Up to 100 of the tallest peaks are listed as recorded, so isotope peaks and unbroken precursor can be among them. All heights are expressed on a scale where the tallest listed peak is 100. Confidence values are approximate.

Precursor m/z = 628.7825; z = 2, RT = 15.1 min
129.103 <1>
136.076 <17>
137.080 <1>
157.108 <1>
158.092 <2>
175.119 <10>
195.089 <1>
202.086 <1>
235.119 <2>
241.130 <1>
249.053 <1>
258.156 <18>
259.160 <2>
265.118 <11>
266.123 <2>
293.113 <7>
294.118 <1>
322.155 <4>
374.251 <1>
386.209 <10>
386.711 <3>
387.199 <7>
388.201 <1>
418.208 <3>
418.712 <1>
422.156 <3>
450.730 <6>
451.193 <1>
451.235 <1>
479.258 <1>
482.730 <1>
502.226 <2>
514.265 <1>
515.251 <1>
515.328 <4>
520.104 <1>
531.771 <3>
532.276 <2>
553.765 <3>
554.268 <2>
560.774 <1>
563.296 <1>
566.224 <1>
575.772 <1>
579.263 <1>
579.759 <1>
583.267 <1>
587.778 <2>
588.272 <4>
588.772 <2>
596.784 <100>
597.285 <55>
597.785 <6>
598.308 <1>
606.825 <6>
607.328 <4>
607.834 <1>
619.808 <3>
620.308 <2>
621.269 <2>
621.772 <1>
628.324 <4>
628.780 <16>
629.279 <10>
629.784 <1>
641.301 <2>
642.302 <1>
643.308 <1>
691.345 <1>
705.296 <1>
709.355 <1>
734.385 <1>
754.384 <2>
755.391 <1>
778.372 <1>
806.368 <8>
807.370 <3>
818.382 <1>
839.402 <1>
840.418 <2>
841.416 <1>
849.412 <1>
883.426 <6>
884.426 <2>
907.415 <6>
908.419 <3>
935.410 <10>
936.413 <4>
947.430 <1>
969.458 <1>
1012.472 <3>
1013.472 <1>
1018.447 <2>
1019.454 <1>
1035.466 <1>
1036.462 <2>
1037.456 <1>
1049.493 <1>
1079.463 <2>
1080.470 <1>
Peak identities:
175.119: y1
322.155: y2
451.193: y3
566.224: y4
418.208: y6^2
482.730: y7^2
293.113: b2
422.156: b3
691.345: b5
806.368: b6
935.410: b7
157.108: y1-H2O
158.092: y1-NH3
258.156: y2-CH4SO
387.199: y3-CH4SO
502.226: y4-CH4SO
705.296: y5-NH3
818.382: y6-NH3
386.209: y6-CH4SO^2
947.430: y7-NH3
450.730: y7-CH4SO^2
1018.447: b8-CH4SO
265.118: a2
778.372: a6
907.415: a7
596.784: precursor-CH4SO^2
628.780: precursor^2
514.265: internal EIRD
136.076: immonium Y
137.080: immonium Y iso1
259.160: y2-CH4SO iso1
266.123: a2 iso1
294.118: b2 iso1
386.711: y6-CH4SO^2 iso1
388.201: y3-CH4SO iso1
418.712: y6^2 iso1
451.235: y7-CH4SO^2 iso1
597.285: precursor-CH4SO^2 iso1
597.785: precursor-CH4SO^2 iso2
629.279: precursor^2 iso1
629.784: precursor^2 iso2
807.370: b6 iso1
908.419: a7 iso1
936.413: b7 iso1
1019.454: b8-CH4SO iso1
Top candidate: YEEIRDEM[+15.9949]R (secure, 99%)
Modifications: oxidation on M8 | Calculated mass: 1255.5503 Da | Error: +0.1 ppm | Explained intensity: 79% | Bonds covered: 6 of 8 | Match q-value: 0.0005 | Protein's organism: Salpingoeca rosetta | Neutral mass: 1255.550 Da | Stretches of unproven order: Y1-E2, I4-R5

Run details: Protein cleavage by trypsin.